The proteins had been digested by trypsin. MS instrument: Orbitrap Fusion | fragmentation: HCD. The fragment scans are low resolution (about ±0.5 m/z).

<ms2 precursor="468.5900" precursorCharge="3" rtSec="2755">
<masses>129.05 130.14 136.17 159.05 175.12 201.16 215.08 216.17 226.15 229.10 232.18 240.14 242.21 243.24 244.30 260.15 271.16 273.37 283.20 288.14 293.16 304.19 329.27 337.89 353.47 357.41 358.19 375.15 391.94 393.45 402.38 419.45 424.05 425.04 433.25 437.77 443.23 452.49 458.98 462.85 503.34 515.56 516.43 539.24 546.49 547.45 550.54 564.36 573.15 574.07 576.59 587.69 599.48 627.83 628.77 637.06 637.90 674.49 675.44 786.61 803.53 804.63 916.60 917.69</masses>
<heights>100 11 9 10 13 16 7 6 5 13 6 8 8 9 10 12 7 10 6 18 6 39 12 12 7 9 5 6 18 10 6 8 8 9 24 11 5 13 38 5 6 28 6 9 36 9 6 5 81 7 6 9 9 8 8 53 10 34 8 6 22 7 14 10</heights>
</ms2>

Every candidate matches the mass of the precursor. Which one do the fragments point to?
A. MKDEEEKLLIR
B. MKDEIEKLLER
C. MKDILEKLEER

Final answer: C, MKDILEKLEER. b and y ions matched in the spectrum: 9 for A, 11 for B and 19 for C.

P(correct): 99%
Annotated peaks:
ion	m/z
y9 2+	573.15
y10 2+	637.06
y2	304.19
y7 2+	458.98
y4	546.49
y5	674.49
y8 2+	515.56
y3	433.25
y6	803.53
y7	916.60
y1	175.12
b2	260.15
y5 2+	337.89
y6-H2O 2+	393.45
y7 M+1	917.69
y10 3+	425.04
y4 M+1	547.45
b2-NH3	243.24
y5 M+1	675.44
b2-H2O	242.21
y6 M+1	804.63
y6 2+	402.38
a2	232.18
b3	375.15